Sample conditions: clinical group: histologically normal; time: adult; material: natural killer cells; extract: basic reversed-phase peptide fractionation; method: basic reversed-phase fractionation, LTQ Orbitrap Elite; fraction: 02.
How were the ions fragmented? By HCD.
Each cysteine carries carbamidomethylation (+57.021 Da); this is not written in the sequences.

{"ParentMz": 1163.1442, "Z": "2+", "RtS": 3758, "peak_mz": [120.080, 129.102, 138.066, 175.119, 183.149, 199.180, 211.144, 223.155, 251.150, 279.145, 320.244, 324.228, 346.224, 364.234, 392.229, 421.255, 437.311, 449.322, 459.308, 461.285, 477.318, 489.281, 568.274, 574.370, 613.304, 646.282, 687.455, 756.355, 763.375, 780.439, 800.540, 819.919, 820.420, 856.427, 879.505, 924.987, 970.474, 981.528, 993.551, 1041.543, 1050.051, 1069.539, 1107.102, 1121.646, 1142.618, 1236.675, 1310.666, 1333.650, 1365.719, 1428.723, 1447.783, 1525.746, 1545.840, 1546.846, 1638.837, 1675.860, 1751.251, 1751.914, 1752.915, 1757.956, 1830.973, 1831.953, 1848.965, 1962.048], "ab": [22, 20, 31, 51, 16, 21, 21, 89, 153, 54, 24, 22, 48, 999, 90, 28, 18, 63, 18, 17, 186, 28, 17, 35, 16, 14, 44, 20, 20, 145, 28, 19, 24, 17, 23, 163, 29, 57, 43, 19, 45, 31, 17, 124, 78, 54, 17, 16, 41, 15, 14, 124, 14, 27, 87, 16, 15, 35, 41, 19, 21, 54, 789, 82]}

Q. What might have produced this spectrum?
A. ILHLPLLCEDKNVPYVFVR
Est. probability: 0.99
Runners-up: none

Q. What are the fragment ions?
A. 120.080 is immonium F, 175.119 is y1, 183.149 is LP-28 internal, 199.180 is a2, 211.144 is LP internal, 223.155 is LH-28 internal, 251.150 is LH internal, 324.228 is LPL internal, 346.224 is b3-18, 364.234 is b3, 421.255 is y3, 437.311 is LPLL internal, 449.322 is a4, 459.308 is b4-18, 461.285 is LHLP internal, 477.318 is b4, 574.370 is b5, 613.304 is PLLCE internal, 687.455 is b6, 763.375 is y12^2, 780.439 is y6, 800.540 is b7, 819.919 is y13^2, 820.420 is y13^2 M+1, 879.505 is y7, 924.987 is y15^2, 981.528 is y16^2, 993.551 is y8, 1041.543 is y17-17^2, 1050.051 is y17^2, 1121.646 is y9, 1236.675 is y10, 1365.719 is y11, 1525.746 is y12, 1545.840 is b13, 1638.837 is y13, 1751.914 is y14, 1752.915 is y14 M+1, 1831.953 is y15-17, 1848.965 is y15, 1962.048 is y16

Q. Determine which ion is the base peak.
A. m/z 364.234: b3, the first 3 residues (ILH), charge 1+.